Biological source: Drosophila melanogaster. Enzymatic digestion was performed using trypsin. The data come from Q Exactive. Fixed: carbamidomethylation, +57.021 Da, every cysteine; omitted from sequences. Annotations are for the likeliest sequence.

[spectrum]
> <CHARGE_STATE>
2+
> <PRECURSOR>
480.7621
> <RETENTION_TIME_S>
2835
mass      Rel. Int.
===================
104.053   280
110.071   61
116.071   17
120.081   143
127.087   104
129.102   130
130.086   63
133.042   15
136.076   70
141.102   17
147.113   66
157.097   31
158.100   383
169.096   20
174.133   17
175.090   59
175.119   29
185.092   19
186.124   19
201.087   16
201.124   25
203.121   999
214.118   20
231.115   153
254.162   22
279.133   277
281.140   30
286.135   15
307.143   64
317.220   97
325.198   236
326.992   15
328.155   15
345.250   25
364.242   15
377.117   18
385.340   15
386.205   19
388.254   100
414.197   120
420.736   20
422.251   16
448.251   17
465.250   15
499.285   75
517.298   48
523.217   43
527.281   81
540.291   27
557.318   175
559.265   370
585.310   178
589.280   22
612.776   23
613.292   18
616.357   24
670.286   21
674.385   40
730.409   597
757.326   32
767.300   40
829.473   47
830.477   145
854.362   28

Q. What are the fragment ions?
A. {"104.053": "imm M", "129.102": "y1-H2O", "130.086": "y1-NH3", "147.113": "y1", "157.097": "internal-VG", "186.124": "y2-H2O", "201.087": "internal-EA", "203.121": "a2", "214.118": "internal-VGG", "231.115": "b2", "317.220": "y3", "388.254": "y4", "499.285": "y5-H2O", "517.298": "y5", "616.357": "y6", "730.409": "y8", "829.473": "y9"}

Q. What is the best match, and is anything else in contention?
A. MVGGVEALGK (prob. 0.99)
Probably mixed in: RPAPYPSFSECK (3+), giving b2 254.162, y2 307.143, b3 325.198, b4 422.251, y4 523.217, b5 585.310, y5 670.286